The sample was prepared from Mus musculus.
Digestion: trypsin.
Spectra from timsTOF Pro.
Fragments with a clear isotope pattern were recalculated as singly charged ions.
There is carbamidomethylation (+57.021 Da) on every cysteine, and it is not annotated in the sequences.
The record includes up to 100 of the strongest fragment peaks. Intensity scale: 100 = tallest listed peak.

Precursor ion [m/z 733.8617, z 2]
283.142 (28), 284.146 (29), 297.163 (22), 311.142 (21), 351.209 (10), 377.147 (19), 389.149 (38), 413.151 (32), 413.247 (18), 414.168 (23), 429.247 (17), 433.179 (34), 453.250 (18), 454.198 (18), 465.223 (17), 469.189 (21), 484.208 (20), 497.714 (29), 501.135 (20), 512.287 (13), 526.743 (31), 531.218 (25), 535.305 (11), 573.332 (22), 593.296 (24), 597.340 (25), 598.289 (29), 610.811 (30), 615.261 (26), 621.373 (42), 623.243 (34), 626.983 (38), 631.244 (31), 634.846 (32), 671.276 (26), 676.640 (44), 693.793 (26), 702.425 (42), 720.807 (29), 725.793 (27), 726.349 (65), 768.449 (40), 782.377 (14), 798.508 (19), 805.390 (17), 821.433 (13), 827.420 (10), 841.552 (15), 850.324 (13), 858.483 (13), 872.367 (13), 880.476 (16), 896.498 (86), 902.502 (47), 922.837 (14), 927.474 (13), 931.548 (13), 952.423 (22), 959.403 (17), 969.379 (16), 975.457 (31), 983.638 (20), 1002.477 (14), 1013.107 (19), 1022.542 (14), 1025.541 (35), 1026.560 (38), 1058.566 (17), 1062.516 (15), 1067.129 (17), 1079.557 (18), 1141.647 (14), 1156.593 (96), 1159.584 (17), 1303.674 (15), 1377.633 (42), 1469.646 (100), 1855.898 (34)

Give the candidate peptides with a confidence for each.
YFMEQFYGIIR
Certainty: 99%
Other possibilities: nothing close

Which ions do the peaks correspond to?
283.142 a2; 311.142 b2; 621.373 y5; 768.449 y6; 896.498 y7; 1025.541 y8; 1156.593 y9; 1303.674 y10

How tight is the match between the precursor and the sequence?
Calculated m/z: 733.8605; error: +1.7 ppm.